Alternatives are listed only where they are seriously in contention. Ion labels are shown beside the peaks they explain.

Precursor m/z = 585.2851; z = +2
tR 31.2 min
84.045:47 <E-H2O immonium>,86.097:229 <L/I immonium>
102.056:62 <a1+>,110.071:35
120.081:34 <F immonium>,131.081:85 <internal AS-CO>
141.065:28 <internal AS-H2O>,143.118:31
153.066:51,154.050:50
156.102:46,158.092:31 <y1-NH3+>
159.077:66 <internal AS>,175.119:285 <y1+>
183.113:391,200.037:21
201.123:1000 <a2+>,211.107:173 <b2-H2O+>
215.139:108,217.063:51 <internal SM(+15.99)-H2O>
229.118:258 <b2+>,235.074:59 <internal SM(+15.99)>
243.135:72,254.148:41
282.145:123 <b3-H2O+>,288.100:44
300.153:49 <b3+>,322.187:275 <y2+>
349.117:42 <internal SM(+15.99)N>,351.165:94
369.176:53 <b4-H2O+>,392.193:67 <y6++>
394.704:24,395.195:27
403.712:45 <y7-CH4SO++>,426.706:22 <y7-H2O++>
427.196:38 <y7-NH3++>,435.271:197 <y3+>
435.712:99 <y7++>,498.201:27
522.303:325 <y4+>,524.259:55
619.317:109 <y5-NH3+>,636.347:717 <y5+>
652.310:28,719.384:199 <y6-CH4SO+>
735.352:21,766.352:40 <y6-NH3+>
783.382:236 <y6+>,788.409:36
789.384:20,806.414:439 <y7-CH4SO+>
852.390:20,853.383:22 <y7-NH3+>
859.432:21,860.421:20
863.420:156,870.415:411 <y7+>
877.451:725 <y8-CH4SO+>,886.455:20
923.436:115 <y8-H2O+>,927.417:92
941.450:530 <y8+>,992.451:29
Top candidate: EVASM(+15.99)NSLFR (firm, 99%)
Calculated mass: 1168.5547 Da; Mass error: +0.8 ppm; Share of listed intensity explained: 82%; Bond coverage: 8 of 9; Source protein: Lon protease homolog, mitochondrial (PIM1, A0A8S9A5D7); Position in protein: 370-379; Species: Sordaria macrospora; Neutral mass: 1168.556 Da

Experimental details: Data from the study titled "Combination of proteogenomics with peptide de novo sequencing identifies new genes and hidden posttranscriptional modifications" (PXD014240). This sample is of Sordaria macrospora origin. Sample conditions: strain: R19027 (wild type); genotype: wild type; genome: PRJNA391581; material: mycelium; time: 7 days; medium: BMM liquid medium; method: trypsin digestion, pH 8. Proteolytic enzyme: trypsin.